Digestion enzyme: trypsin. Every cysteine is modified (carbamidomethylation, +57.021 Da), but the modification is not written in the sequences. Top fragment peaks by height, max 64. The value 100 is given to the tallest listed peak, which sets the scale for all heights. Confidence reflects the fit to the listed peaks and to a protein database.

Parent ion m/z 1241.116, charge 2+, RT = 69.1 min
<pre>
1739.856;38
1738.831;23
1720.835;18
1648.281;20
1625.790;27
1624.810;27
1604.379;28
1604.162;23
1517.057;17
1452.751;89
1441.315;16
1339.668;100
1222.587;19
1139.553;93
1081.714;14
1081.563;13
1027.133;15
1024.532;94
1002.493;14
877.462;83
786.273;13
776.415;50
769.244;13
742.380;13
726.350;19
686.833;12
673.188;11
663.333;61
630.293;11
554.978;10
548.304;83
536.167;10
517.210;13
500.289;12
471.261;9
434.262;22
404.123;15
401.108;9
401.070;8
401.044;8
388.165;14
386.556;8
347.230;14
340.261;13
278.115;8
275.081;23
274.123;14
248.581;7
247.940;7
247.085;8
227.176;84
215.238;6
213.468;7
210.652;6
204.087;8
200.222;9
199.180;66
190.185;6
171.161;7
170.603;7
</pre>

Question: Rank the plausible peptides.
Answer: ILICNENGDLVTDFTLDNSSIK 0.99

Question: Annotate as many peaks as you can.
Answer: 1339.668 [y12], 1024.532 [y9], 1139.553 [y10], 1452.751 [y13], 227.176 [b2], 548.304 [y5], 877.462 [y8], 199.180 [a2], 663.333 [y6], 776.415 [y7], 1624.810 [y15], 275.081 [CN internal], 1738.831 [y16], 434.262 [y4], 726.350 [b6-NH3], 1222.587 [y11-H2O], 1720.835 [y16-H2O], 404.123 [CNE internal], 388.165 [ICN internal], 347.230 [y3], 274.123 [IC internal], 517.210 [ICNE internal], 340.261 [b3], 500.289 [b4], 247.085 [CN-CO internal]

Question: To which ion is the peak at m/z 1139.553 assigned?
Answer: Ion y10 is the peak at m/z 1139.553: the last 10 residues (DFTLDNSSIK), charge 1+.

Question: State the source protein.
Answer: TROVE domain-containing protein (A0A5K4F375), residues 3128 to 3149; number of other genes with the same peptide: 2.